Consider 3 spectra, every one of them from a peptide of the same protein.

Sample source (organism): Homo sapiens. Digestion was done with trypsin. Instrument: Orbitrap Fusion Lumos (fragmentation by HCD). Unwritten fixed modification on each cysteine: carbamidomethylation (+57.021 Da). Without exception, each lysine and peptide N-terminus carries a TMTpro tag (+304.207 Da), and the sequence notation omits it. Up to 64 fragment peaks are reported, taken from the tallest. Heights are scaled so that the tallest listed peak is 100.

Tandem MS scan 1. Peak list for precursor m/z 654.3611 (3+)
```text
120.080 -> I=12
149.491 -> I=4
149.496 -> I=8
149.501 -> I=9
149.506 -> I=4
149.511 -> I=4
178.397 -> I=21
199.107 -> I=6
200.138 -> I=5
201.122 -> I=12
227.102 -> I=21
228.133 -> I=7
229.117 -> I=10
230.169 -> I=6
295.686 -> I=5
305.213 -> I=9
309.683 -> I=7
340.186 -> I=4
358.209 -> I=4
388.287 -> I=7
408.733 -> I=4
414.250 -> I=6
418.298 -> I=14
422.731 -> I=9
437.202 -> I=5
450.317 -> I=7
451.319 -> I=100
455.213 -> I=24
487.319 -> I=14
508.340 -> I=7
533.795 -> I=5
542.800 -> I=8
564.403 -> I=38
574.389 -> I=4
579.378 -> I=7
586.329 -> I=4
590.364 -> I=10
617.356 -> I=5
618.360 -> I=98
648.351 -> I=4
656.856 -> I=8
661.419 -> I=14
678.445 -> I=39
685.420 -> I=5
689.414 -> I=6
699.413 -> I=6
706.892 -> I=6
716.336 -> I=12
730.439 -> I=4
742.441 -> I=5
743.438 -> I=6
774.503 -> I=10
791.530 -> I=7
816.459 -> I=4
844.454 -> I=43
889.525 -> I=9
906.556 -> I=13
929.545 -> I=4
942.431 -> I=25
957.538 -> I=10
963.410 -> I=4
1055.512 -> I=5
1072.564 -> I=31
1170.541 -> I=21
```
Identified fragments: 451.319 = y(1); 618.360 = b(3)-H3PO4; 844.454 = b(5)-H3PO4; 678.445 = y(3); 564.403 = y(2); 1072.564 = b(7)-H3PO4; 942.431 = b(5); 455.213 = int(PEID); 227.102 = int(PE); 1170.541 = b(7); 487.319 = b(2)-H3PO4; 661.419 = y(3)-NH3; 418.298 = b(1); 906.556 = y(5); 201.122 = int(ID-CO); 716.336 = b(3); 957.538 = b(6)-H3PO4; 229.117 = int(ID); 774.503 = y(4)-NH3; 305.213 = intact tag; 889.525 = y(5)-NH3; 228.133 = int(LN); 791.530 = y(4); 199.107 = int(PE-CO); 200.138 = int(LN-CO); 1055.512 = b(6); 648.351 = precursor-H2O 3+; 340.186 = int(PEI)
Peptide candidates:
1. IS[Phospho]MPEIDLNLK [0.99]

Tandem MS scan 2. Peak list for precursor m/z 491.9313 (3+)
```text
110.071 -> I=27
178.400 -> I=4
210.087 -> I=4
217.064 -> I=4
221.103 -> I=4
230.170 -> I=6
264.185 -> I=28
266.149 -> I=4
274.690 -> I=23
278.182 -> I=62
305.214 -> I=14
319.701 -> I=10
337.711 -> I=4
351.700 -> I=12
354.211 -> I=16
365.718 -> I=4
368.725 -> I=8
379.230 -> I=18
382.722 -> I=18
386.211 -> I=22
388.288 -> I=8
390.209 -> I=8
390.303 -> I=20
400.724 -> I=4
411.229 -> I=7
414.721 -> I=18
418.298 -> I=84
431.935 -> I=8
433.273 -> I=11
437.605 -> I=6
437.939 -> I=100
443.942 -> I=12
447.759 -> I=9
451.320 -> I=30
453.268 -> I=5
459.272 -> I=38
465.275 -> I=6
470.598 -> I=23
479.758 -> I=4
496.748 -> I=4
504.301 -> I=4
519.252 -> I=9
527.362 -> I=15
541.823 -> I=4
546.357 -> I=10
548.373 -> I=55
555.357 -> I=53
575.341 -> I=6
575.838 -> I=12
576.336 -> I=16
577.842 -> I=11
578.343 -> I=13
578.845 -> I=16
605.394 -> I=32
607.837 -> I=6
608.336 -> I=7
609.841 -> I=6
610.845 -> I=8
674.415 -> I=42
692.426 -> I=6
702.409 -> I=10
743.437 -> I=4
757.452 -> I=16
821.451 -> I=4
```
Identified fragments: 418.298 = b(1); 278.182 = b(2) 2+; 548.373 = y(2); 555.357 = b(2); 674.415 = y(4)-H3PO4; 459.272 = precursor-H3PO4 3+; 605.394 = y(3); 451.320 = y(1); 110.071 = imm. H; 470.598 = precursor-CH4SO 3+; 274.690 = y(2) 2+; 386.211 = b(4)-H3PO4 2+; 390.303 = a(1); 414.721 = b(5)-H3PO4 2+; 527.362 = a(2); 305.214 = intact tag; 351.700 = b(3) 2+; 411.229 = y(5)-H3PO4 2+; 479.758 = y(6)-H3PO4 2+; 821.451 = y(5)-H3PO4; 337.711 = y(4)-H3PO4 2+
Peptide candidates:
1. IHM[Oxidation]S[Phospho]GPK [0.99]

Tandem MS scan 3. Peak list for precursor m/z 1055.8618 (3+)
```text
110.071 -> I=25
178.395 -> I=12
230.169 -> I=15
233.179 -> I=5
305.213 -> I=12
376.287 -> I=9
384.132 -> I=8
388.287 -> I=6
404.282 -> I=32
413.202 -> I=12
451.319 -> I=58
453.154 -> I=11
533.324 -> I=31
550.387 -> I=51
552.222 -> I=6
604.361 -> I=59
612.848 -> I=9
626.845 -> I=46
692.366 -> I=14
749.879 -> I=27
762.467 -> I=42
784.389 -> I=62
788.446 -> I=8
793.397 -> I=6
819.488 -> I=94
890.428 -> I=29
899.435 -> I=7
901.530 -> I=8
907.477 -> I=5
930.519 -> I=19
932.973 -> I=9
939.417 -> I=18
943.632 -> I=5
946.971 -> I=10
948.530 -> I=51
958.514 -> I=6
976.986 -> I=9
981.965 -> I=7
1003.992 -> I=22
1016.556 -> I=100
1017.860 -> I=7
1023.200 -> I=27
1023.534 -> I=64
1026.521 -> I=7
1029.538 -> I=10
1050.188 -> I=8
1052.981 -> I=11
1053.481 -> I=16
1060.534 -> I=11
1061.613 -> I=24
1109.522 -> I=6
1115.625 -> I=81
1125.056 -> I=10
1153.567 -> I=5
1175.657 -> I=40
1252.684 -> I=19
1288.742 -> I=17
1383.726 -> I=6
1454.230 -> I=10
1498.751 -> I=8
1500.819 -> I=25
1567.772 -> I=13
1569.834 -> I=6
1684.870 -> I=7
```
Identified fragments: 1016.556 = b(7); 819.488 = y(5); 1115.625 = b(8); 1023.534 = precursor-H3PO4 3+ 13C; 784.389 = b(12)-H3PO4 2+; 604.361 = b(3); 451.319 = y(1); 550.387 = y(2); 948.530 = y(6); 626.845 = b(9) 2+; 762.467 = y(4); 1175.657 = y(8); 404.282 = b(1); 533.324 = b(2); 890.428 = b(14)-H3PO4 2+; 749.879 = b(11) 2+; 1023.200 = precursor-H3PO4 3+; 110.071 = imm. H; 1500.819 = y(11); 1061.613 = y(7); 1003.992 = b(16)-H3PO4 2+; 1252.684 = b(9); 930.519 = y(6)-H2O; 939.417 = b(14) 2+; 1288.742 = y(9); 1053.481 = b(16) 2+ 13C; 692.366 = b(10) 2+; 1567.772 = b(12)-H3PO4; 305.213 = intact tag; 413.202 = int(PSLD); 1052.981 = b(16) 2+; 1060.534 = b(17)-H3PO4 2+; 946.971 = b(15)-H3PO4 2+; 1125.056 = b(18)-H3PO4 2+; 376.287 = a(1); 976.986 = y(15)-H3PO4 2+; 901.530 = b(6); 1050.188 = precursor-NH3 3+; 788.446 = b(5); 384.132 = int(HMD); 1498.751 = b(11); 1684.870 = y(13)-H3PO4; 1026.521 = y(16)-H3PO4 2+; 1109.522 = b(17) 2+; 1383.726 = b(10); 1569.834 = y(12)-H3PO4; 1153.567 = b(19)-H3PO4 2+
Peptide candidates:
1. VEAPSLDVHMDS[Phospho]PDINIEGPDVK [0.99]

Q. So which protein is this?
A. Neuroblast differentiation-associated protein AHNAK (AHNAK, Q09666).